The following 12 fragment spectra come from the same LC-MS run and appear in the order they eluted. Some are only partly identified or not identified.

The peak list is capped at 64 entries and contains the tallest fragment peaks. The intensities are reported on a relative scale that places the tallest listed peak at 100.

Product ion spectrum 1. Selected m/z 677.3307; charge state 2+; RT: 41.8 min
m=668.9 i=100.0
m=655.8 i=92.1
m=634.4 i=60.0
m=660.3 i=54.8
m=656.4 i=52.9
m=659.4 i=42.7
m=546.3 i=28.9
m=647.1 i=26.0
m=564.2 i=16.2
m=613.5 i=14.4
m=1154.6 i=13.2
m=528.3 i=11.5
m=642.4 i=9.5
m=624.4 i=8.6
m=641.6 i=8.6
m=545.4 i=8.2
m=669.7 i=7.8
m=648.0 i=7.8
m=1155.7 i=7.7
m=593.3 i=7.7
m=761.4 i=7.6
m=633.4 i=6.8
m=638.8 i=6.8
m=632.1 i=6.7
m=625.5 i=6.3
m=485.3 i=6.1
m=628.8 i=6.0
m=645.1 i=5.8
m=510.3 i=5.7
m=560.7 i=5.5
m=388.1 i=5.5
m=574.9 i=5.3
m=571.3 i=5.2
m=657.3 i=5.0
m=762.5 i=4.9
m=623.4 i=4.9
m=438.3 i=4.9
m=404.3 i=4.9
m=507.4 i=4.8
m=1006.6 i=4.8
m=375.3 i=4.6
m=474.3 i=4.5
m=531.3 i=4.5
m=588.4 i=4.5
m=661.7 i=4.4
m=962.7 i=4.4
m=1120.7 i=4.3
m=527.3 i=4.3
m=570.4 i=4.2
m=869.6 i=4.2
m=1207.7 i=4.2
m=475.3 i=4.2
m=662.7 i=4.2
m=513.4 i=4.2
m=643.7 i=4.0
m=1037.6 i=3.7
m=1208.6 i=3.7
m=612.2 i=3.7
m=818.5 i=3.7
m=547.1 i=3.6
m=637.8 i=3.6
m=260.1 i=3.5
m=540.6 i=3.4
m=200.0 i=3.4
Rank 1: (carb)-RPGMYIGSTNSK - 0.35
Ion assignments: 1154.6 = y11, 1155.7 = y11 iso1, 593.3 = y6, 761.4 = b6, 485.3 = b4, 762.5 = b6 iso1, 1006.6 = b9, 1120.7 = b10, 869.6 = y8, 1207.7 = b11, 1208.6 = b11 iso1, 818.5 = b7, 200.0 = b1

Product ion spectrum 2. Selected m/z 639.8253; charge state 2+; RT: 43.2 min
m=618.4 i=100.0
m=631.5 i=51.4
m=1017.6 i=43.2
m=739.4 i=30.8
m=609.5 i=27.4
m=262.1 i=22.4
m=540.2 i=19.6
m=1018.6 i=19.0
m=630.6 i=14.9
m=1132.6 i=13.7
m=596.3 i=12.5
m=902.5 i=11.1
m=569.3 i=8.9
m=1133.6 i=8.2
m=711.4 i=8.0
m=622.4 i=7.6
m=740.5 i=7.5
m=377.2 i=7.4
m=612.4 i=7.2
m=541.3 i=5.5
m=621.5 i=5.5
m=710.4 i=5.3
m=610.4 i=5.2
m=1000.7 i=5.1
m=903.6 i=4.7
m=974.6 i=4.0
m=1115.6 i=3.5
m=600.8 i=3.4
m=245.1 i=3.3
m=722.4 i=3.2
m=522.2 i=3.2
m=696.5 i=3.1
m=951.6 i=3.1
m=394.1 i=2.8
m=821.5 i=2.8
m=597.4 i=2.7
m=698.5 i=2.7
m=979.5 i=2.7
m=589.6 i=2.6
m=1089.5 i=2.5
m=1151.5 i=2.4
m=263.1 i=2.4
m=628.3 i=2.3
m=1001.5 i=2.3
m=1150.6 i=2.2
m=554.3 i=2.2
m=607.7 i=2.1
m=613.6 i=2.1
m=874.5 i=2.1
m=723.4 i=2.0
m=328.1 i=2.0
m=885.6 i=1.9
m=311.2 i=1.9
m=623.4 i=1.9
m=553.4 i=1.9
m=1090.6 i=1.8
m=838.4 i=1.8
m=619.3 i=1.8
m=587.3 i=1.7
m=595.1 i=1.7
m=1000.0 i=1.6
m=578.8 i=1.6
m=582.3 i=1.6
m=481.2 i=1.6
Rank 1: (carb)-QRIQAVYDDK - 0.85
Source protein: Probable inactive metalloprotease YmfF (ymfF, O31764) | Residues whose order the peaks leave open: I3-Q4, A5-V6
Ion assignments: 1017.6 = b8, 739.4 = b6, 262.1 = y2, 540.2 = y4, 1018.6 = b8 iso1, 630.6 = prec-H2O++, 1132.6 = b9, 902.5 = b7, 569.3 = b4, 1133.6 = b9 iso1, 711.4 = a6, 740.5 = b6 iso1, 377.2 = y3, 612.4 = a5, 710.4 = y6, 903.6 = b7 iso1, 1115.6 = b9-NH3, 245.1 = y2-NH3, 722.4 = b6-NH3, 522.2 = y4-H2O, 951.6 = y8, 554.3 = y9++, 874.5 = a7, 723.4 = b6-NH3 iso1, 311.2 = b2-NH3

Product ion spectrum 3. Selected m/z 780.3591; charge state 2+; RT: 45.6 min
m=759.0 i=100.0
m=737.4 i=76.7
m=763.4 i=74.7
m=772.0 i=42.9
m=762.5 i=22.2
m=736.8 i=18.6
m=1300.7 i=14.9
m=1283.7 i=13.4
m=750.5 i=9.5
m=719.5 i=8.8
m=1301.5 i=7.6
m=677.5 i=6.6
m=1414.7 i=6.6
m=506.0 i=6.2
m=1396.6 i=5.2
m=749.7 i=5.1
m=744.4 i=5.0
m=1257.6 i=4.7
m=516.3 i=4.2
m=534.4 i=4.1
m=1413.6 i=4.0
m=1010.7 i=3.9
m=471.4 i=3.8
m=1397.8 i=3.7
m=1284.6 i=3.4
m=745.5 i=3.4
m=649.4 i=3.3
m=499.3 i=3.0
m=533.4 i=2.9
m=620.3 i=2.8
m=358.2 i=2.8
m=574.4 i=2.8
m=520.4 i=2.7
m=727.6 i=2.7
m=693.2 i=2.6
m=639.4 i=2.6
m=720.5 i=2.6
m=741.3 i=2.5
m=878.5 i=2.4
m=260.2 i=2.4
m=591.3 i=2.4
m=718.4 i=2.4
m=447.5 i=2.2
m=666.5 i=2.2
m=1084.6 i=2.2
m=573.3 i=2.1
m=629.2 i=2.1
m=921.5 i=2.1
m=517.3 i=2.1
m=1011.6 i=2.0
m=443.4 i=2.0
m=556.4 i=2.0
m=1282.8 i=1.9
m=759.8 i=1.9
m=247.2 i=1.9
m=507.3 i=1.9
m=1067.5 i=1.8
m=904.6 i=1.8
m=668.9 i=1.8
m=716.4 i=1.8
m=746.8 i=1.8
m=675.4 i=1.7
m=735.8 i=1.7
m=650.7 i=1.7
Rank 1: (carb)-YNNDTNRYSEIK - 0.90
Source protein: Uncharacterized protein YydD (yydD, Q45598) | Residues whose order the peaks leave open: N2-D4, T5-R7, S9-E10
Ion assignments: 737.4 = a6, 1300.7 = b10, 1283.7 = b10-NH3, 1301.5 = b10 iso1, 677.5 = y11++, 506.0 = y8++, 1396.6 = b11-NH3, 1413.6 = b11, 1010.7 = y8, 1284.6 = b10-NH3 iso1, 533.4 = b4-NH3, 639.4 = y5, 260.2 = y2, 1084.6 = b8, 921.5 = b7, 1011.6 = y8 iso1

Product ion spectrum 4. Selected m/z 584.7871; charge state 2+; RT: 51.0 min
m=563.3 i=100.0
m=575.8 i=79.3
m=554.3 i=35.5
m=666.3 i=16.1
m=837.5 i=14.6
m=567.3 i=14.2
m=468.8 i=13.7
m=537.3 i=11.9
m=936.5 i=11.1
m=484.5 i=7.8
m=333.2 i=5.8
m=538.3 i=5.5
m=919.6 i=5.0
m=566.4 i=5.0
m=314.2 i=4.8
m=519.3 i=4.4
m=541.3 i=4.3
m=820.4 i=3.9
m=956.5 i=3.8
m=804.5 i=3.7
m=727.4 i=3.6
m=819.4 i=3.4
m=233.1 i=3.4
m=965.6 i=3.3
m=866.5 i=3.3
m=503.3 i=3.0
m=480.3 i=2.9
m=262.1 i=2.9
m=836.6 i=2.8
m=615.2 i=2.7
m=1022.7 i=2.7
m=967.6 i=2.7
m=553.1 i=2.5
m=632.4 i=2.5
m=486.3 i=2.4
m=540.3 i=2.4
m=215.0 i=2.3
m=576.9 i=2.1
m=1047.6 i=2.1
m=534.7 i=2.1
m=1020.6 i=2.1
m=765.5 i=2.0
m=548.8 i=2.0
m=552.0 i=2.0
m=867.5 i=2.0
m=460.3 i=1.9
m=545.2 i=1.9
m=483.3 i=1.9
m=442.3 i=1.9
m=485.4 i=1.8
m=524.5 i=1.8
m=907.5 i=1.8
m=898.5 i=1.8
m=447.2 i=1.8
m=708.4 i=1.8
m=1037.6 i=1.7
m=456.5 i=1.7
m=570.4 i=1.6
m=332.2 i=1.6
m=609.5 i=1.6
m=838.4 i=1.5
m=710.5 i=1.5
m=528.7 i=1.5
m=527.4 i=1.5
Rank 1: MTVK(carb)EGFADK - 0.90
Source protein: Heme-degrading monooxygenase HmoA (hmoA, O31534) | Residues whose order the peaks leave open: M1-T2, D9-K10
Ion assignments: 575.8 = prec-H2O++, 666.3 = y6, 837.5 = y7, 468.8 = y8++, 537.3 = y5, 936.5 = y8, 333.2 = y3, 538.3 = y5 iso1, 314.2 = b3-H2O, 820.4 = y7-NH3, 233.1 = b2, 503.3 = b4, 480.3 = y4, 262.1 = y2, 836.6 = b7, 615.2 = b5-NH3, 632.4 = b5, 486.3 = b4-NH3, 215.0 = b2-H2O, 1020.6 = y9-NH3, 907.5 = b8, 838.4 = y7 iso1

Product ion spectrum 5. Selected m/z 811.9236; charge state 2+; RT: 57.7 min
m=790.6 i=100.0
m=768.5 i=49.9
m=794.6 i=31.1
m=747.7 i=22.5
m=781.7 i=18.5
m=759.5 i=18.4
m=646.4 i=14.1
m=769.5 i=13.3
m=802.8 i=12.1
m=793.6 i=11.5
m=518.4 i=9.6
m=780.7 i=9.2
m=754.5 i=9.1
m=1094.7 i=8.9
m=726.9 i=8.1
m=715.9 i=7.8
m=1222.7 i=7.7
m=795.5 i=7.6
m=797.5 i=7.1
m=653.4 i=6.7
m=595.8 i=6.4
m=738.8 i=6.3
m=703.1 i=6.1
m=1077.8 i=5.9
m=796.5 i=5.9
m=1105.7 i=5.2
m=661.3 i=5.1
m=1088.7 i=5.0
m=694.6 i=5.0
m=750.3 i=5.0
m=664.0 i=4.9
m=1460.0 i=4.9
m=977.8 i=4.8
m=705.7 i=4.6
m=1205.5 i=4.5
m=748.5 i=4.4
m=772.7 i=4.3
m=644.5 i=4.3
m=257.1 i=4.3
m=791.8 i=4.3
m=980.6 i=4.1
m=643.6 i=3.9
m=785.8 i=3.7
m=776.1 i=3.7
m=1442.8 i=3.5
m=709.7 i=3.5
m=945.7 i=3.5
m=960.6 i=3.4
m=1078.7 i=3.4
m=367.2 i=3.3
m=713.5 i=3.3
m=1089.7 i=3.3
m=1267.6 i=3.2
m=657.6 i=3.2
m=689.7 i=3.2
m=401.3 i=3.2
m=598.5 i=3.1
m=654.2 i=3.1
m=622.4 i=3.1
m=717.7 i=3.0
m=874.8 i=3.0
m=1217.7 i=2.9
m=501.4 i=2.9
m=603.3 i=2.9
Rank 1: GLMVQNK(carb)YQGNSIK - 0.90
Source protein: Major biofilm matrix component (tasA, P54507) | Residues whose order the peaks leave open: G1-L2, M3-V4, K7-Y8, G10-K14
Ion assignments: 646.4 = y6, 802.8 = prec-H2O++, 518.4 = y5, 1094.7 = y9, 726.9 = y12++, 1222.7 = y10, 797.5 = b7-NH3, 1105.7 = b9, 1088.7 = b9-NH3, 980.6 = y8, 643.6 = b6, 960.6 = b8-NH3, 1089.7 = b9-NH3 iso1, 401.3 = b4

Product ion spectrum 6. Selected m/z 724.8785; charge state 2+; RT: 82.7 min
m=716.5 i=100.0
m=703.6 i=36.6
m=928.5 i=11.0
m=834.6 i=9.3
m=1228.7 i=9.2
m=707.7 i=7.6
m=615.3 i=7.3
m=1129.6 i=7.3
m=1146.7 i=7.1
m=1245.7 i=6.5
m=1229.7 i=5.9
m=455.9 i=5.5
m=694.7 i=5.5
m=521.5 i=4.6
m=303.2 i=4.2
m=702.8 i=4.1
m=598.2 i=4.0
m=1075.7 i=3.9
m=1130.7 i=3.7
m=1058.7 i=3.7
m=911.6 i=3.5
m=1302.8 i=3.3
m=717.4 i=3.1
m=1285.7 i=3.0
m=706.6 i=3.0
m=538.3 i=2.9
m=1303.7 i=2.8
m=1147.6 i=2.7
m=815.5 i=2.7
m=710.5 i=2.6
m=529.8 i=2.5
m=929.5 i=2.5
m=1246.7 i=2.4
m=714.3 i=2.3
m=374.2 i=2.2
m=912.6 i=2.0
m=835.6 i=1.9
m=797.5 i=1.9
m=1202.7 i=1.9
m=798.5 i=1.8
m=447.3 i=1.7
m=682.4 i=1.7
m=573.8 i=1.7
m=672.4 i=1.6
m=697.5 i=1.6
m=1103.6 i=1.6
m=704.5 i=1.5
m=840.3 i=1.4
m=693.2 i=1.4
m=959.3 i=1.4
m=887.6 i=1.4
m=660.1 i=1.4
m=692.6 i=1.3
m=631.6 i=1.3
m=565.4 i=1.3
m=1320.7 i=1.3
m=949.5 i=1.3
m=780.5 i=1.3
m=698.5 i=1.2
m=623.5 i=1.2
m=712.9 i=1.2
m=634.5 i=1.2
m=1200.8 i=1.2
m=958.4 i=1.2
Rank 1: (carb)-REGNDVTLFAVGK - 0.80
Ion assignments: 928.5 = b8, 834.6 = y8, 1228.7 = b11-NH3, 615.3 = b5, 1129.6 = b10-NH3, 1146.7 = b10, 1245.7 = b11, 1229.7 = b11-NH3 iso1, 521.5 = y5, 303.2 = y3, 598.2 = b5-NH3, 1075.7 = b9, 1130.7 = b10-NH3 iso1, 1058.7 = b9-NH3, 911.6 = b8-NH3, 1302.8 = b12, 1285.7 = b12-NH3, 1303.7 = b12 iso1, 1147.6 = b10 iso1, 815.5 = b7, 929.5 = b8 iso1, 1246.7 = b11 iso1, 714.3 = b6, 374.2 = y4, 912.6 = b8-NH3 iso1, 835.6 = y8 iso1

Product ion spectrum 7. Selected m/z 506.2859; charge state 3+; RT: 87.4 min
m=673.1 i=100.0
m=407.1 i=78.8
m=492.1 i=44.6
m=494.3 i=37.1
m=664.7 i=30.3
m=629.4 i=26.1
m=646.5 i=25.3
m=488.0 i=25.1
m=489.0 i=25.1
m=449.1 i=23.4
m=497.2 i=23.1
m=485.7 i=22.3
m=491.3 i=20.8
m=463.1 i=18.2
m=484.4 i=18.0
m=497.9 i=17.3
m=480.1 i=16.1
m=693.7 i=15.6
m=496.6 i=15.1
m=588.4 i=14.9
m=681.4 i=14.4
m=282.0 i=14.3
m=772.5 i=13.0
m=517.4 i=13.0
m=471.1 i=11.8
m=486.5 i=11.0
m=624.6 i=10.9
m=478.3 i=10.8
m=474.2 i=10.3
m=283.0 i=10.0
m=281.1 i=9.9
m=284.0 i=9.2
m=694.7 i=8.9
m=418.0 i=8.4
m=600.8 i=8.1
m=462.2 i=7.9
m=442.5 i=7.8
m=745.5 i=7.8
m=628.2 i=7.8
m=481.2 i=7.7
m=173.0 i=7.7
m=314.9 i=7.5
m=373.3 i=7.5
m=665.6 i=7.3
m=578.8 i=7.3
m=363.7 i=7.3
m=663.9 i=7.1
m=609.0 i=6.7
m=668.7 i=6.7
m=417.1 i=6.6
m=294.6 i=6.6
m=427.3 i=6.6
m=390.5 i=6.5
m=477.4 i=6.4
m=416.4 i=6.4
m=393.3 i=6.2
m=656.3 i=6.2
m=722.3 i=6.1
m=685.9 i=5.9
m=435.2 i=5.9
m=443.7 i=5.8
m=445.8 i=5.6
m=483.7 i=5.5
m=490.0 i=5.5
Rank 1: (carb)-ESTVRGVVETLRK - 0.80
Ion assignments: 673.1 = y12++, 629.4 = y11++ or y5-NH3, 646.5 = y5, 772.5 = b7, 517.4 = y4, 745.5 = y6, 173.0 = b1, 373.3 = y6++, 416.4 = y3, 685.9 = b12++

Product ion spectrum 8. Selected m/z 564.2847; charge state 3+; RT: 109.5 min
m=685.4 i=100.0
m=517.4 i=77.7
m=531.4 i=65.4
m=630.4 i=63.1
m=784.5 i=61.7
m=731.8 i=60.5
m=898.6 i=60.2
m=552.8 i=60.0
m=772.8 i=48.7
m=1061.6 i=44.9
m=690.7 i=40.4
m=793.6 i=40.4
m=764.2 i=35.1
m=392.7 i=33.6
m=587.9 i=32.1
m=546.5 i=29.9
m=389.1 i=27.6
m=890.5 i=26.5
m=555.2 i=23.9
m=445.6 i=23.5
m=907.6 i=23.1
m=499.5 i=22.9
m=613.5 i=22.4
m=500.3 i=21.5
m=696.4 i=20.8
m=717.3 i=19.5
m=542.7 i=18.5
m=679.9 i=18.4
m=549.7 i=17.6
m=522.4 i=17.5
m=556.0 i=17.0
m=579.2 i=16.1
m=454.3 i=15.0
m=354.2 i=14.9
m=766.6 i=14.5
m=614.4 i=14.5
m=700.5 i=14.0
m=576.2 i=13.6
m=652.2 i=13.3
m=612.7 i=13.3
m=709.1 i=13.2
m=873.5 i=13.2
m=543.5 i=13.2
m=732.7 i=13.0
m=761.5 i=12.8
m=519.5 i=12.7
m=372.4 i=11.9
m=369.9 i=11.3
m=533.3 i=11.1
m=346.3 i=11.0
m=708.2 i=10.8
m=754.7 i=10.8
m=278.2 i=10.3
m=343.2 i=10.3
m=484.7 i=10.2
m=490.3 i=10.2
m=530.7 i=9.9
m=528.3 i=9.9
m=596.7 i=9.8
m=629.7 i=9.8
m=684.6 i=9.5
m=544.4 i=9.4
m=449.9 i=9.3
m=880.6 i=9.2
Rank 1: (cam)-IATVGDAVNYIQNQQ - 0.65
Ion assignments: 685.4 = b7, 517.4 = y4, 531.4 = b10++, 630.4 = y5, 784.5 = b8, 898.6 = b9, 772.8 = b14++, 1061.6 = b10, 793.6 = y6, 764.2 = b14-H2O++, 392.7 = b8++, 587.9 = b11++, 890.5 = y7-NH3, 907.6 = y7, 499.5 = b5, 522.4 = b10-H2O++, 709.1 = b13++, 343.2 = b7++ or b3, 449.9 = b9++, 880.6 = b9-H2O

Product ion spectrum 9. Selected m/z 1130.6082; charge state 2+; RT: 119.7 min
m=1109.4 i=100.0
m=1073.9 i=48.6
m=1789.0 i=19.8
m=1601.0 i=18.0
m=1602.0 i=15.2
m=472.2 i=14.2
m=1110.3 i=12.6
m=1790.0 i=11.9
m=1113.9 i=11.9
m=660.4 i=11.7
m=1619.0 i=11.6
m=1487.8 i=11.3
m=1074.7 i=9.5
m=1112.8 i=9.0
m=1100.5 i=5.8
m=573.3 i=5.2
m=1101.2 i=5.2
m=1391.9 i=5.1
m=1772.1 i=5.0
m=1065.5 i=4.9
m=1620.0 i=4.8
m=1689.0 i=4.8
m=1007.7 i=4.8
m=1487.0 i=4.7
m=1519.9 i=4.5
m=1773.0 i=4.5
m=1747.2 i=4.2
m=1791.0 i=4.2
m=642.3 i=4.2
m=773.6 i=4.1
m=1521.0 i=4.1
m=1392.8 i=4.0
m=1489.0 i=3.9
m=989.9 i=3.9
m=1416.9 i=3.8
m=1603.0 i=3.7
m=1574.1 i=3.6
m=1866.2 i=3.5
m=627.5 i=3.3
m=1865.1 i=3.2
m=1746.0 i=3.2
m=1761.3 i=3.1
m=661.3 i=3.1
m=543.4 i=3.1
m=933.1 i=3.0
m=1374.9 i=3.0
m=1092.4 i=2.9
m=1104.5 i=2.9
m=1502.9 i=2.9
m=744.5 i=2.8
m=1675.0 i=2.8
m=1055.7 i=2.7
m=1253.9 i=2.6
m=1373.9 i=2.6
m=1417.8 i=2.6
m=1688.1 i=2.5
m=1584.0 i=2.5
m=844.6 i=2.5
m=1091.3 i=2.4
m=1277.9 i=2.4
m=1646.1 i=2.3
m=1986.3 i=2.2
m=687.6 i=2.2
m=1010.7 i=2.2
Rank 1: (carb)-APAIFVVQNNRYAISTPVEK - 0.85
Source protein: Pyruvate dehydrogenase E1 component subunit alpha (pdhA, P21881) | Residues whose order the peaks leave open: P2-I4, N10-R11, P17-K20
Ion assignments: 1073.9 = y19++, 1789.0 = b16, 1601.0 = b14, 1602.0 = b14 iso1, 472.2 = y4, 1790.0 = b16 iso1, 660.4 = y6, 1619.0 = y14, 1487.8 = b13, 573.3 = y5, 1391.9 = y12, 1772.1 = b16-NH3, 1620.0 = y14 iso1, 1007.7 = y9, 1519.9 = y13, 1773.0 = b16-NH3 iso1, 773.6 = y7, 1521.0 = y13 iso1, 1392.8 = y12 iso1, 1489.0 = b13 iso1, 1416.9 = b12, 1866.2 = y16 iso1, 1865.1 = y16, 661.3 = y6 iso1, 543.4 = b5, 933.1 = y16++, 1374.9 = y12-NH3, 1502.9 = y13-NH3, 1253.9 = b11, 1373.9 = y12-H2O, 1417.8 = b12 iso1, 1688.1 = b15, 1584.0 = b14-NH3, 844.6 = y8, 1277.9 = y11

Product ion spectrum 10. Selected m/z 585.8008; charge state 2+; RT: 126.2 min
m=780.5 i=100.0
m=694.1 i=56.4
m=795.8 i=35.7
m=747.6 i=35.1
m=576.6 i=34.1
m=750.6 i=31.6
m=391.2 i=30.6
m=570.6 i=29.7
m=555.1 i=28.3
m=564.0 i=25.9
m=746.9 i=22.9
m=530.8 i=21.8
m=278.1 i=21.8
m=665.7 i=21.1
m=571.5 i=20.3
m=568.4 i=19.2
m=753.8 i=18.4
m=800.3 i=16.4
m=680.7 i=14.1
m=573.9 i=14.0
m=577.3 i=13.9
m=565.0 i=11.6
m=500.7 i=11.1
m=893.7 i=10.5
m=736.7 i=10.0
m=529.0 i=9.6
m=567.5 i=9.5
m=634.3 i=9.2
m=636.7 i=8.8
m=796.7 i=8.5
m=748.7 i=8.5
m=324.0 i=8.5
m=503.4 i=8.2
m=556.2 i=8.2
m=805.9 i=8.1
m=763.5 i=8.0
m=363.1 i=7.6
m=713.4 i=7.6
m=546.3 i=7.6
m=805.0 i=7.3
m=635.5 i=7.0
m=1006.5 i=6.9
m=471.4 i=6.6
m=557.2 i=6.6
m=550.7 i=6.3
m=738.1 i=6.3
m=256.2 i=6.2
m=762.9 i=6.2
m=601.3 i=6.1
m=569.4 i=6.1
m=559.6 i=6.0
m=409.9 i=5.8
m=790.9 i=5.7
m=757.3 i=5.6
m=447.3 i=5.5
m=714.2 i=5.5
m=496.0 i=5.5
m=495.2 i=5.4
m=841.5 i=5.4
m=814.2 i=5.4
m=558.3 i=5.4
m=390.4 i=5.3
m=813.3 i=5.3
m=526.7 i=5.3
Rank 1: (carb)-AYLPQFFNK - 0.75
Ion assignments: 780.5 = y6, 576.6 = prec-H2O++, 391.2 = b3, 278.1 = b2, 529.0 = y8++, 1006.5 = b8-H2O, 447.3 = y7++

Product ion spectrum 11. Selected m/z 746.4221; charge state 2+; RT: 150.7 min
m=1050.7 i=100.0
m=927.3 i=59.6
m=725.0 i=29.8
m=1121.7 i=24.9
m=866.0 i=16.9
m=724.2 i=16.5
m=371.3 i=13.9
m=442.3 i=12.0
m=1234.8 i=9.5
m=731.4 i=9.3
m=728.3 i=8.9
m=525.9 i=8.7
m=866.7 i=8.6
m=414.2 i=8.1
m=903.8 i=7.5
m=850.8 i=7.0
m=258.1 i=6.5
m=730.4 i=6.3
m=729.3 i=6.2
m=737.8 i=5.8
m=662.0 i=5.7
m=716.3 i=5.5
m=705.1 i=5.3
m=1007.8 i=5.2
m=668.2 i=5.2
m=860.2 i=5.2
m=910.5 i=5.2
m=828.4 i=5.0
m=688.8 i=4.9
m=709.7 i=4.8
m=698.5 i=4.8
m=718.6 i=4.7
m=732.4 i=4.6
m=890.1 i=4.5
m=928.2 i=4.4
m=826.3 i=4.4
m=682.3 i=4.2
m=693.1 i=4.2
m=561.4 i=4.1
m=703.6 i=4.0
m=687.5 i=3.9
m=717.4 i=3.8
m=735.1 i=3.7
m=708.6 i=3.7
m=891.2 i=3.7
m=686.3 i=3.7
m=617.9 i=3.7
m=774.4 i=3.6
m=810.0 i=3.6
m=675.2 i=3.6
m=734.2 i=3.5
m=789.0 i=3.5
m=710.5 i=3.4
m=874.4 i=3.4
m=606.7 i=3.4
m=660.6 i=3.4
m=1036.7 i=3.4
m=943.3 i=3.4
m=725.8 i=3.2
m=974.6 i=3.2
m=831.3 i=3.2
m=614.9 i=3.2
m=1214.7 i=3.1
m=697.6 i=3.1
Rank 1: WALAPFDFLK(carb)LK - 0.20; or WALAPFDFLKLK(carb) - 0.10
Same sequence; the site is what is uncertain.
Ion assignments (best match): 1050.7 = y8, 1121.7 = y9, 371.3 = b3, 442.3 = b4, 1234.8 = y10, 525.9 = y8++, 414.2 = a4 or y3-NH3, 561.4 = y9++, 686.3 = b6, 1214.7 = b10-H2O

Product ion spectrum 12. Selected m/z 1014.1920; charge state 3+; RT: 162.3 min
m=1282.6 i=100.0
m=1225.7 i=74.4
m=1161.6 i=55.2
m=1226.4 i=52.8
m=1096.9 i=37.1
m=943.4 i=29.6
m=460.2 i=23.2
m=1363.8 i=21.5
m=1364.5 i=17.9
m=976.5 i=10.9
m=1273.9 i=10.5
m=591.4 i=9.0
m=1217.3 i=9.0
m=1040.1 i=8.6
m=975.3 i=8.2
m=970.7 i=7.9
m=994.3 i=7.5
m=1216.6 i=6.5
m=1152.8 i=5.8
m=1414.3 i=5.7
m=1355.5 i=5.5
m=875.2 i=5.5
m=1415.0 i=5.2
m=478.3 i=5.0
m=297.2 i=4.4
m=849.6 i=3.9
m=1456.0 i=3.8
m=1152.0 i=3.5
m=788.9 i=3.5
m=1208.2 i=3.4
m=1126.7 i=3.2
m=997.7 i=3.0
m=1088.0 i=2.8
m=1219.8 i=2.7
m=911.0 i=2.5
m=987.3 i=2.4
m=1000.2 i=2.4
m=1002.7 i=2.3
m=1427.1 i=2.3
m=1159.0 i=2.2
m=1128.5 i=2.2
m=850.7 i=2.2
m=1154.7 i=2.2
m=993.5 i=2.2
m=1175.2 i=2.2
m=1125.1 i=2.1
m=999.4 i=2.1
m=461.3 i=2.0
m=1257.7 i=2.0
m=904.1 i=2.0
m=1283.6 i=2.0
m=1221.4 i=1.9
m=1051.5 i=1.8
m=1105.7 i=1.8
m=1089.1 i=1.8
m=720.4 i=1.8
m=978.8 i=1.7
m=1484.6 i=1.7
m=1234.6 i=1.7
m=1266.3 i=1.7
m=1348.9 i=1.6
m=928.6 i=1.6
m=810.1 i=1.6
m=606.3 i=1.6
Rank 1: (carb)-AVTYIEENEEAIIYLIMEELGGTRLK - 0.20; or (carb)-AVTYIEENEEAIIYLIMEEIGGTRLK - 0.20
Leucine and isoleucine cannot be told apart here.
Ion assignments (best match): 1282.6 = y22++, 1225.7 = y21++, 1161.6 = y20++, 1096.9 = y19++, 943.4 = y24+++, 460.2 = b4-H2O, 1363.8 = y23++, 976.5 = y25+++, 591.4 = b5, 975.3 = y17++, 1216.6 = y21-H2O++, 1414.3 = y24++, 875.2 = y15++, 478.3 = b4, 297.2 = b3-H2O, 1002.7 = y9, 461.3 = b4-H2O iso1

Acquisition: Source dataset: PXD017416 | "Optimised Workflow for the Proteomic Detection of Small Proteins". The sample originates from Bacillus subtilis subsp. subtilis str. 168. Enzymatic digestion was performed using trypsin. Fragmented using CID. Fragment masses are of low resolution, good to about 0.5 m/z.